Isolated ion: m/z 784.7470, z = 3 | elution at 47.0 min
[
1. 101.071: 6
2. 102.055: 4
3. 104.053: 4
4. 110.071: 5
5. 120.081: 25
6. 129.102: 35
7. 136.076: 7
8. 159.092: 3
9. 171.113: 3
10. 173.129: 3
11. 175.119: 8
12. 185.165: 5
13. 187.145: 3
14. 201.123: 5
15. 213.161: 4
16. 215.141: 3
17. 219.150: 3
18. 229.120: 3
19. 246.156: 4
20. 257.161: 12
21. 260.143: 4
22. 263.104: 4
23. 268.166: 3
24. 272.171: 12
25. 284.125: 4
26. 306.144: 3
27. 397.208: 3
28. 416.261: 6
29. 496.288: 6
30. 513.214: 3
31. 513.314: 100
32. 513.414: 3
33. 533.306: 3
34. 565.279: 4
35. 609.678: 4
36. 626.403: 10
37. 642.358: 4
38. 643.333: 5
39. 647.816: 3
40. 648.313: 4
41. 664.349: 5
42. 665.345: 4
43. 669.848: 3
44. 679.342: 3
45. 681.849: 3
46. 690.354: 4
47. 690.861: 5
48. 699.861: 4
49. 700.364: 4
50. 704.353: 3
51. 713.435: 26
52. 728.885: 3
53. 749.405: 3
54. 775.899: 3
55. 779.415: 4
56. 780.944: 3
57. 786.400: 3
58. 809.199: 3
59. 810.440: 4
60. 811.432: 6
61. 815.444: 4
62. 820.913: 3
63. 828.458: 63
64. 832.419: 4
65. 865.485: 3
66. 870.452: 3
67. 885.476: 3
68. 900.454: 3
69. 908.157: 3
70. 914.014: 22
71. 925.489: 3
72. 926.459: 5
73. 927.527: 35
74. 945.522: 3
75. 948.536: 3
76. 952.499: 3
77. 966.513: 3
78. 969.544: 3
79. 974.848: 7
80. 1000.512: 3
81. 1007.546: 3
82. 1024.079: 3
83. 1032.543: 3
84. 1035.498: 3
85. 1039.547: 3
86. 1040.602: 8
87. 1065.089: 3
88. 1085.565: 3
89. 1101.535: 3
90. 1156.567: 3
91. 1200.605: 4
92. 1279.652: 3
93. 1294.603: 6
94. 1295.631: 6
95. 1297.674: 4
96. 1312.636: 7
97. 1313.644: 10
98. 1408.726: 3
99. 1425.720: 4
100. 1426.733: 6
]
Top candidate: MKTGFVFDLDGTLVDSIPGIAR 99%
Molecular formula: C106H170N26O32S | Calculated monoisotopic mass: 2351.2195 Da | Mass error: -0.1 ppm | Explained intensity: 62% | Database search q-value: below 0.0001 | From protein: phosphoglycolate phosphatase (Amuc_0179, B2ULX9) | Species: Akkermansia muciniphila | Precursor neutral mass: 2351.219 Da | Residues whose order the peaks leave open: M1-K2, T3-F5, D10-T12, G19-I20
Annotated peaks: y(1) +R = 175.119, y(2) +A = 246.156, y(4) +GI = 416.261, y(5) +P = 513.314, y(5)++ = 257.161, y(6) +I = 626.403, y(7) +S = 713.435, y(8) +D = 828.458, y(9) +V = 927.527, y(10) +L = 1040.602, b(2) +MK = 260.143, b(5) +TGF = 565.279, b(6) +V = 664.349, b(7) +F = 811.432, b(8) +D = 926.459, b(9) +L = 1039.547, b(12) +DGT = 1312.636, b(13) +L = 1425.720, y(5)-NH3 = 496.288, y(8)-H2O = 810.440, y(17)-H2O++ = 885.476, b(7)-H2O++ = 397.208, b(12)-H2O = 1294.603, b(12)-H2O++ = 647.816, b(12)-NH3++ = 648.313, b(13)-H2O++ = 704.353, int GI = 171.113, int SI-CO = 173.129, int LV-CO = 185.165, int TL-CO = 187.145, int SI = 201.123, int LV = 213.161, int TL = 215.141, int DL = 229.120, int FD = 263.104, int IPG = 268.166, int TGF = 306.144, imm M = 104.053, imm F = 120.081, b(12) iso1 = 1313.644, b(13) iso1 = 1426.733

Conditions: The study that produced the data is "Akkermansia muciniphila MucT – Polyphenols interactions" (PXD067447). The sample under study is from Akkermansia muciniphila ATCC BAA-835. Sample conditions: strain: MucT (ATCC BAA-835); material: cells; medium: basal medium; treatment: vehicle control; time: 12 h. The protein sample was treated with trypsin for digestion. Note that the data were acquired on Orbitrap Exploris 480 with HCD fragmentation.